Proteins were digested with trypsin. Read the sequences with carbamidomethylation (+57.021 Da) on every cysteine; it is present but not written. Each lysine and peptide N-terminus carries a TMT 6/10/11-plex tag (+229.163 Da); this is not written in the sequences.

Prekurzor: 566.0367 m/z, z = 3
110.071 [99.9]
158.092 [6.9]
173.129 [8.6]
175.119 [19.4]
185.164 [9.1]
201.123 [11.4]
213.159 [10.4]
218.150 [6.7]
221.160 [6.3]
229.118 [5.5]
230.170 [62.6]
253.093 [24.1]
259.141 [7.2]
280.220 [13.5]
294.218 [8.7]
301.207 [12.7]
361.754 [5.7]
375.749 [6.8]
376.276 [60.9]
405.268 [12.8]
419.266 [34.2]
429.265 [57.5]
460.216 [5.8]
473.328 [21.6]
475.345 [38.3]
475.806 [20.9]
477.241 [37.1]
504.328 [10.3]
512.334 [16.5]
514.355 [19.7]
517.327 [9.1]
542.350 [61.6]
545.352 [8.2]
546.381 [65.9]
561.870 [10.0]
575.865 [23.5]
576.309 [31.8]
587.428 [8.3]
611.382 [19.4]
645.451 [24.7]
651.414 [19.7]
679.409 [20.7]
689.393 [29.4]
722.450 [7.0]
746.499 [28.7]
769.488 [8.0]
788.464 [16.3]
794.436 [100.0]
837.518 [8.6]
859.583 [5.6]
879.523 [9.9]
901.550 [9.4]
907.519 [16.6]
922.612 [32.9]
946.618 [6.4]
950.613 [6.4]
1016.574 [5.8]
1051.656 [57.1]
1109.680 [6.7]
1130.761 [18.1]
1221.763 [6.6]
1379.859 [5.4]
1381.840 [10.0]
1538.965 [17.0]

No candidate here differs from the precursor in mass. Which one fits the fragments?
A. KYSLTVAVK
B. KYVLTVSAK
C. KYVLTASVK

Option: A; peptide: KYSLTVAVK.

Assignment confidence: confident, 99%
Fragment matches: y3 (546.381); whole tag (230.170); y1 (376.276); b5 (1051.656); y2 (475.345); b3 2+ (419.266); a4 (922.612); y5 (746.499); y4 (645.451); b6 2+ (575.865); b4 2+ (475.806); b7 2+ (611.382); b5-H2O 2+ (517.327); b1 2+ (294.218); b3 (837.518); b1 (587.428); b2 2+ (375.749); y8 (1109.680); b7 (1221.763); y7 (946.618); b4 (950.613); y6 (859.583)